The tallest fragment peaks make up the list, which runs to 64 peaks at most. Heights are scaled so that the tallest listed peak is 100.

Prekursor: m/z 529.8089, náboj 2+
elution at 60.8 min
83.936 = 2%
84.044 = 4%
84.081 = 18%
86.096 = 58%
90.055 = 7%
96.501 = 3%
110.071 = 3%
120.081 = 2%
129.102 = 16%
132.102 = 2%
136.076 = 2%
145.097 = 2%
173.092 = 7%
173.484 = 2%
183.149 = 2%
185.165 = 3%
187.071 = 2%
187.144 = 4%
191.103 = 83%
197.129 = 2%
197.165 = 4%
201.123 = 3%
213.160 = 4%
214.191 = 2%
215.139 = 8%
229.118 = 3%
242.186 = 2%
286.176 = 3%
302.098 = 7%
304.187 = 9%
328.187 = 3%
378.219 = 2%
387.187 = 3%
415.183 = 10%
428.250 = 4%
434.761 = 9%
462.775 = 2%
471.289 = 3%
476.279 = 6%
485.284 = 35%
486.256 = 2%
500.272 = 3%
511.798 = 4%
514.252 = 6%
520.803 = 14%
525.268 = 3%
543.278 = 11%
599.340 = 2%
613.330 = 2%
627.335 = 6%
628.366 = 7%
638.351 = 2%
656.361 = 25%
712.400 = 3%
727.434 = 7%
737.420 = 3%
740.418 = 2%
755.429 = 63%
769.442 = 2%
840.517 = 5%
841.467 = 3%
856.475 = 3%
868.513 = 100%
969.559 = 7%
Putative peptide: KLGEDIVITA, probability 0.99
Formula: C47H83N11O16; Monoisotopic mass: 1057.6019 Da; Error: +1.2 ppm; Explained intensity: 87%; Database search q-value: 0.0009; Source protein: Acyl-coenzyme A thioesterase 13 (ACOT13, Q9NPJ3); Position in protein: 95-104; Species: Homo sapiens; Measured neutral mass: 1057.603 Da; Stretches of unproven order: K1-L2, G3-E4
Ion assignments: 84.044 = Imm-E-H2O, 84.081 = Imm-K-NH3, 86.096 = Imm-L/I, 90.055 = y(1)+, 173.092 = y(2)-H2O+, 185.165 = IV-CO internal, 187.071 = GE internal, 187.144 = IT-CO internal, 191.103 = y(2)+, 197.129 = IT-H2O internal, 201.123 = DI-CO internal, 213.160 = IV internal, 214.191 = a(2)+, 215.139 = IT internal, 229.118 = DI internal, 242.186 = b(2)+, 286.176 = y(3)-H2O+, 302.098 = GED internal, 304.187 = y(3)+, 328.187 = DIV internal, 378.219 = b(7)++, 415.183 = LGED internal, 428.250 = b(4)+, 434.761 = b(8)++, 476.279 = b(9)-H2O++, 485.284 = b(9)++, 520.803 = precursor-H2O++, 525.268 = b(5)-H2O+, 543.278 = b(5)+, 628.366 = a(6)+, 638.351 = b(6)-H2O+, 656.361 = b(6)+, 727.434 = a(7)+, 737.420 = b(7)-H2O+, 755.429 = b(7)+, 840.517 = a(8)+, 868.513 = b(8)+, 969.559 = b(9)+

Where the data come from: Species: Homo sapiens. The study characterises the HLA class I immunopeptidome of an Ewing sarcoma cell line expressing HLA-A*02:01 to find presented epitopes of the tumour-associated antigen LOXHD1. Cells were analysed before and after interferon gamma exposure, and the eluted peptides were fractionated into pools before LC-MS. The sample: run type: fraction series; strain: SK-N-MC expressing HLA-A*02:01; material: cells; health: Ewing sarcoma; treatment: interferon gamma; dose: 100 IU/mL; time: 24 h; extract: HLA class I peptides (bb7.2 immunoprecipitation); fraction: 9. Sample preparation did not include digestion with a protease. MS/MS on Orbitrap Fusion, fragmentation by HCD.